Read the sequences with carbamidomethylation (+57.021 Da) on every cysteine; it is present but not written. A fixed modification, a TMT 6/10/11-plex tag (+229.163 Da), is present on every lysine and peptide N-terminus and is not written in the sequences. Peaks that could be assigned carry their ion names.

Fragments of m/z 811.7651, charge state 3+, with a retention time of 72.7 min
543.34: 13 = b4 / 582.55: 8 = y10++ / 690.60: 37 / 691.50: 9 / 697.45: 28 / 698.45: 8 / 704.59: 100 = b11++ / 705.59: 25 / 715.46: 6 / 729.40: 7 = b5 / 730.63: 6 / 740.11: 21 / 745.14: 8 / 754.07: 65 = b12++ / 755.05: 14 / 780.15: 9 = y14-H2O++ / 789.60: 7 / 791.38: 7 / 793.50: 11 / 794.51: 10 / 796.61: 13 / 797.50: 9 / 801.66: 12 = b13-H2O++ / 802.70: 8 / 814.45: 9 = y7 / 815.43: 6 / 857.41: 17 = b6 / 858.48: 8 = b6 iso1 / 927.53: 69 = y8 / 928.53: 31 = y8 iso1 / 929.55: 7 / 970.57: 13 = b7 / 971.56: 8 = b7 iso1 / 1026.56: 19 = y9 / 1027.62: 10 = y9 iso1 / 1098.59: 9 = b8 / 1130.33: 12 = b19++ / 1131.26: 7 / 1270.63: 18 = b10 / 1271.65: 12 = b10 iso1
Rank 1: GQGAWQIQGDHVIPLQVSDR
Chance of being right: 99%
Alternative assignments: none
Mods: only the fixed ones | Chemical formula: C104[13C]4H170N31[15N]O32 | Precursor error: -1.2 ppm | Matched intensity: 64% | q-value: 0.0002 | Species: Synechococcus elongatus

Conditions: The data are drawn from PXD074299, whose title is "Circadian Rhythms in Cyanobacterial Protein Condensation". Material from Synechococcus elongatus PCC 7942 = FACHB-805 was analysed. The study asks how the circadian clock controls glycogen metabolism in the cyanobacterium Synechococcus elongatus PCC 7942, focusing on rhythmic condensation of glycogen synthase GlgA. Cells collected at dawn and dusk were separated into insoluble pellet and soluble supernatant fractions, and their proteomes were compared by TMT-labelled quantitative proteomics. Pellet and supernatant proteins chloroform-methanol extracted, trypsin digested, TMT labelled and fractionated; nano C18 Reprosil column, 180 min ACN gradient, Orbitrap Fusion Lumos DDA top20 HCD. Conditions of this sample: strain: PCC 7942; time: dawn; extract: soluble supernatant fraction. The proteins underwent trypsin digestion. The spectra come from Orbitrap Fusion Lumos, and fragmentation was by CID. Fragment m/z values are accurate only to about 0.5.